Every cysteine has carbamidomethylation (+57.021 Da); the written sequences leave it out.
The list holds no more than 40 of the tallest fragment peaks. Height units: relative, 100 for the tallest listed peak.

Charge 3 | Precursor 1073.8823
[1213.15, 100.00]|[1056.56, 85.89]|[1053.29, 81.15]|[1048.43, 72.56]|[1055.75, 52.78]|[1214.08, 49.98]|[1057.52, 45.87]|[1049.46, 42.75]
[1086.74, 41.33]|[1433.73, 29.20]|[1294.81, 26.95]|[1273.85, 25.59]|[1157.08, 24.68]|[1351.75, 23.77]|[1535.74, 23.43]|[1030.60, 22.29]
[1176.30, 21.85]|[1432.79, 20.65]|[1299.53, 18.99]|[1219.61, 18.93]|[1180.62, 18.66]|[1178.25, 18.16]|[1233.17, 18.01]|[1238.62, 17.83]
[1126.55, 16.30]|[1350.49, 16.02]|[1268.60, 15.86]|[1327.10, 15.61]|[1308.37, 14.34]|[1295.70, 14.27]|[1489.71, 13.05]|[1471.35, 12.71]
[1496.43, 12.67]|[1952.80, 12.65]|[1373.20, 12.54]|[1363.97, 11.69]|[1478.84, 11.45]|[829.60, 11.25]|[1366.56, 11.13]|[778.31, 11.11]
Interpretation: NNFVLIYELLDEILDFGYPQNSETGALK[+4.0251] (0.90)
Modified residues: a SILAC label on K28
Species: Homo sapiens
Observed mass: 3218.625 Da
Residues the ladder does not order: F3-V4, L5-L10, D11-F16, G17-Y18, P19-S22, E23-A26
Assignments: 1048.43 y10, 1049.46 y10 isotope, 1086.74 b18++, 1535.74 b27++, 1030.60 y10-H2O, 1299.53 b22++, 1219.61 b10, 1268.60 y12, 1496.43 y26++, 1373.20 y24++, 1478.84 b26++

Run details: Sample source (organism): Homo sapiens. The sample: strain: 293T; material: cell lysate; extract: streptavidin affinity purification. Digest: trypsin. Measured on LTQ Orbitrap Velos. The fragment scans are low resolution (about ±0.5 m/z).